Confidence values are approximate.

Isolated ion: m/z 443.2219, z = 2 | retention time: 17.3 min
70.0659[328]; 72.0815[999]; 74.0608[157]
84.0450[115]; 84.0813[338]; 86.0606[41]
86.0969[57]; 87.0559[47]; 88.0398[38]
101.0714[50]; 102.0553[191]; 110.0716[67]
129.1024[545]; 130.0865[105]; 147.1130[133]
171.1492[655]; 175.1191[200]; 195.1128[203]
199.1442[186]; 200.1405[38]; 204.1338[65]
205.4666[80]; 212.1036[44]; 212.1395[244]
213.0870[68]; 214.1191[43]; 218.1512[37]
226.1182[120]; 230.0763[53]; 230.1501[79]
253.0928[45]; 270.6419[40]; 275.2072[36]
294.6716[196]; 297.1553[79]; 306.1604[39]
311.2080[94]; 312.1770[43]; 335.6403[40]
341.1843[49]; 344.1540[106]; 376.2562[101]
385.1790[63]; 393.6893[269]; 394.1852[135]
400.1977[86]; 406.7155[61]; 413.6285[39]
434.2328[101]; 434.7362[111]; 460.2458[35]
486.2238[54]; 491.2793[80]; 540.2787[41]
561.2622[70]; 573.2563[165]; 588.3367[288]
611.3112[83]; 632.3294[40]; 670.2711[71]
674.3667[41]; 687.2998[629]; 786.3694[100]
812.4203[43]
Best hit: VVNSC(pam)HR
P(correct): 90%
Mods: propionamide on C5 | Calculated mass: 884.4287 Da | Precursor error: +0.7 ppm | Explained intensity: 42% | Cleavages seen: 6 of 6 | From protein: T-complex protein 1 subunit epsilon (CCT5, P48643) | Protein positions: 177-183 | Taxon: Homo sapiens | Neutral mass: 884.429 Da
Annotated peaks:
70.0659[328] <none>; 72.0815[999] <immonium V>; 74.0608[157] <none>
84.0450[115] <none>; 84.0813[338] <none>; 86.0606[41] <none>
86.0969[57] <none>; 87.0559[47] <immonium N>; 88.0398[38] <none>
101.0714[50] <none>; 102.0553[191] <none>; 110.0716[67] <immonium H>
129.1024[545] <none>; 130.0865[105] <none>; 147.1130[133] <none>
171.1492[655] <a2>; 175.1191[200] <y1>; 195.1128[203] <none>
199.1442[186] <b2>; 200.1405[38] <none>; 204.1338[65] <none>
205.4666[80] <none>; 212.1036[44] <none>; 212.1395[244] <none>
213.0870[68] <none>; 214.1191[43] <int. VN>; 218.1512[37] <none>
226.1182[120] <none>; 230.0763[53] <none>; 230.1501[79] <none>
253.0928[45] <none>; 270.6419[40] <none>; 275.2072[36] <none>
294.6716[196] <none>; 297.1553[79] <none>; 306.1604[39] <none>
311.2080[94] <none>; 312.1770[43] <y2>; 335.6403[40] <y5-NH3++>
341.1843[49] <none>; 344.1540[106] <y5++>; 376.2562[101] <none>
385.1790[63] <none>; 393.6893[269] <y6++>; 394.1852[135] <none>
400.1977[86] <none>; 406.7155[61] <none>; 413.6285[39] <none>
434.2328[101] <none>; 434.7362[111] <none>; 460.2458[35] <none>
486.2238[54] <y3>; 491.2793[80] <none>; 540.2787[41] <none>
561.2622[70] <none>; 573.2563[165] <y4>; 588.3367[288] <none>
611.3112[83] <none>; 632.3294[40] <none>; 670.2711[71] <y5-NH3>
674.3667[41] <none>; 687.2998[629] <y5>; 786.3694[100] <y6>
812.4203[43] <none>

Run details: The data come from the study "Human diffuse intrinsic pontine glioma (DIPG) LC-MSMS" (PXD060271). The origin of the sample is Homo sapiens. Sample details: material: cells; extract: anti-Flag immunoprecipitation. Protein cleavage by trypsin. Instrument and fragmentation method: Q Exactive HF, HCD.